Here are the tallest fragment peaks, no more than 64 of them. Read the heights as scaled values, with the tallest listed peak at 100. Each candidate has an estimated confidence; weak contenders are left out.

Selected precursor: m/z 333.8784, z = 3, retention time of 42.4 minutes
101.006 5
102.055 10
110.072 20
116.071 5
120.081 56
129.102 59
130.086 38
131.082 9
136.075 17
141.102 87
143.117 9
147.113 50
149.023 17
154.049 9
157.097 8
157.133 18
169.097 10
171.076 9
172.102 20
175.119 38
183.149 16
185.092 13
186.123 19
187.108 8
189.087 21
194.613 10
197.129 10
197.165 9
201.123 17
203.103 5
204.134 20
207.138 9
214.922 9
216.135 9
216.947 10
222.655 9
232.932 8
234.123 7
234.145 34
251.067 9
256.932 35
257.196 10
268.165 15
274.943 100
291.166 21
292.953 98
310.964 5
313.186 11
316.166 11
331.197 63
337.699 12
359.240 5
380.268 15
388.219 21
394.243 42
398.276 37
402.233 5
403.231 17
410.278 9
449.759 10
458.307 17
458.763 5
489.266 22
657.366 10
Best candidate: [Carbamidomethyl]-KVIISAPSK (80%) or K[Carbamidomethyl]VIISAPSK (10%)
Source protein: Glyceraldehyde-3-phosphate dehydrogenase (D9Q98_008926, A0A9D4YTN3)
Peak identities, taking the likeliest candidate: 129.102 = y_1-H2O, 130.086 = y_1-NH3, 147.113 = y_1, 157.097 = y_3-H2O 2+, 186.123 = b_1, 216.135 = y_2-H2O, 234.145 = y_2, 257.196 = a_2, 268.165 = b_2-NH3, 313.186 = y_3-H2O, 331.197 = y_3, 380.268 = b_3-H2O, 398.276 = b_3, 402.233 = y_4, 489.266 = y_5

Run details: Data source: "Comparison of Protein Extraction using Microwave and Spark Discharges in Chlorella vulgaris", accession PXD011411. Sample species: Chlorella vulgaris. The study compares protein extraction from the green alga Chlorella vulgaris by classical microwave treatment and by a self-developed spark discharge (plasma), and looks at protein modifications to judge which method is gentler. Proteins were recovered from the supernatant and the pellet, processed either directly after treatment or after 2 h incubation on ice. Sample details: material: whole cells; treatment: spark discharge; extract: pellet; time: directly processed. Proteolysis was carried out with trypsin. Instrument: Q Exactive; fragmentation: HCD.